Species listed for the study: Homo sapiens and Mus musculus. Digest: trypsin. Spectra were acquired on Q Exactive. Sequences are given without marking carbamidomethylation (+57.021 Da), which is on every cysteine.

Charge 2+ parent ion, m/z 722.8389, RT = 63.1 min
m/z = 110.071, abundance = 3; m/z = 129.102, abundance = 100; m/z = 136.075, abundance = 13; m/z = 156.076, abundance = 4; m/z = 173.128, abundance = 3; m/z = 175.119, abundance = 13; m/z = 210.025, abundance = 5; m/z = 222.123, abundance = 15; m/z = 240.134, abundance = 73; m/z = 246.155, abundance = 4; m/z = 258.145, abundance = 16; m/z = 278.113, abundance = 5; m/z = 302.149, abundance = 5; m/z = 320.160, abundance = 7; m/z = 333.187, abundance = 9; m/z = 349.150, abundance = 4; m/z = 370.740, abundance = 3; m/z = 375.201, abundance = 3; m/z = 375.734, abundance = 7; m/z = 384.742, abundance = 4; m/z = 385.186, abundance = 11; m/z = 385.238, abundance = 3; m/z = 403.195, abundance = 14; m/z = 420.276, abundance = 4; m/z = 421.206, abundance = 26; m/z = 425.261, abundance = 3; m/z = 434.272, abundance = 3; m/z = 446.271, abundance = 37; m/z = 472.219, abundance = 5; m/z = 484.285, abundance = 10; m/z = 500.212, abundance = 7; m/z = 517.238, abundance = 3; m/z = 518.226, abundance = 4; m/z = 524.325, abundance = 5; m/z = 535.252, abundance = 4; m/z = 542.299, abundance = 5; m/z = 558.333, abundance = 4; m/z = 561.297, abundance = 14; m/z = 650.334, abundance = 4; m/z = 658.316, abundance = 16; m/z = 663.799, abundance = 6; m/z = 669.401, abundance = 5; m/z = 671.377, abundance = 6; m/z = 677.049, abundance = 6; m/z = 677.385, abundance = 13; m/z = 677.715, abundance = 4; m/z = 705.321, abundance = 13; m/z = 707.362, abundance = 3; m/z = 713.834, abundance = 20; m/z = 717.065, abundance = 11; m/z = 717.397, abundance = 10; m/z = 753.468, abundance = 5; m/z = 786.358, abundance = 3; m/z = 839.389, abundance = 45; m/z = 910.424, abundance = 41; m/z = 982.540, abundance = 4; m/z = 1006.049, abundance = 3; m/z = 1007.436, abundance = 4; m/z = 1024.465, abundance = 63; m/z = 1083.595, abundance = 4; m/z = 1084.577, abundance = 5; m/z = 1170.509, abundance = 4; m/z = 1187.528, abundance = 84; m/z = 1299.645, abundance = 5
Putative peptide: EKYNADYDLSAR
Confidence: high, 90%
Modified residues: none
Chemical formula: C62H93N17O23
Residues whose order the peaks leave open: D6-Y7
Annotated peaks: 175.119 -> y1, 246.155 -> y2, 333.187 -> y3, 446.271 -> y4, 561.297 -> y5, 839.389 -> y7, 910.424 -> y8, 1024.465 -> y9, 1187.528 -> y10, 658.316 -> y11^2, 258.145 -> b2, 421.206 -> b3, 535.252 -> b4, 1007.436 -> y9-NH3, 1170.509 -> y10-NH3, 240.134 -> b2-H2O, 403.195 -> b3-H2O, 517.238 -> b4-H2O, 518.226 -> b4-NH3, 713.834 -> precursor-H2O^2, 278.113 -> internal YN, 349.150 -> internal YNA, 136.075 -> immonium Y